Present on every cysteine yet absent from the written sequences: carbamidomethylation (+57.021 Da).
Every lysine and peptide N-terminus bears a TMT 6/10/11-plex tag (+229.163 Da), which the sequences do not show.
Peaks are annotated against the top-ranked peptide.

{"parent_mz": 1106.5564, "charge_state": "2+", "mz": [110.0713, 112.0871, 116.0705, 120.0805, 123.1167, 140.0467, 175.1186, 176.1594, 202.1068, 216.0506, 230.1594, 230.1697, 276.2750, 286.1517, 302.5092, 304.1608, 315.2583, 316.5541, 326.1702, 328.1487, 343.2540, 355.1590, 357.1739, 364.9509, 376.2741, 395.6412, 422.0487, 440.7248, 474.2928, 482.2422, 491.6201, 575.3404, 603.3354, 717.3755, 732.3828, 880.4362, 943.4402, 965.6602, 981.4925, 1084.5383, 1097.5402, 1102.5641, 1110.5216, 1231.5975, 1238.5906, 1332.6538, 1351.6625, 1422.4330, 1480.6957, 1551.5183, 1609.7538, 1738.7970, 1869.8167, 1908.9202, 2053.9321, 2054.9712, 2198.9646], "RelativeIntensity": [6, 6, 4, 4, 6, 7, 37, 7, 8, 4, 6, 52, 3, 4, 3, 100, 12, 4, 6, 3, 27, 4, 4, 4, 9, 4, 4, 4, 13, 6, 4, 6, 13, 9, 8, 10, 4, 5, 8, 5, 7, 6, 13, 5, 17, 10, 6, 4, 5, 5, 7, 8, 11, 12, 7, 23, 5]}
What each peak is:
175.1186,y1
304.1608,y2
732.3828,y6
1102.5641,y9
1231.5975,y10
1332.6538,y11
1609.7538,y13
1738.7970,y14
1869.8167,y15
343.2540,b1
474.2928,b2
603.3354,b3
717.3755,b4
880.4362,b5
981.4925,b6
1110.5216,b7
1238.5906,b8
1351.6625,b9
1480.6957,b10
1908.9202,b14
286.1517,y2-18
1084.5383,y9-18
315.2583,a1
575.3404,a3
1097.5402,p-18^2+
112.0871,imm R-17
230.1697,whole tag
Candidate peptides:
* LMENYTEQLETIVDER (high)
Molecular formula: C92[13C]4H155N22[15N]O34S | Error: +2.3 ppm | Intensity explained: 72% | From protein: Guanylate cyclase (NEMVEDRAFT_v1g120436, A7SJA1) | Position in protein: 328-343 | Taxon: Nematostella vectensis | Stretches of unproven order: T11-D14

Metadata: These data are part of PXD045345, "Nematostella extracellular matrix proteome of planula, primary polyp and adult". The analysed material came from Nematostella vectensis. The proteins underwent trypsin digestion. Mass spectrometer: Q Exactive.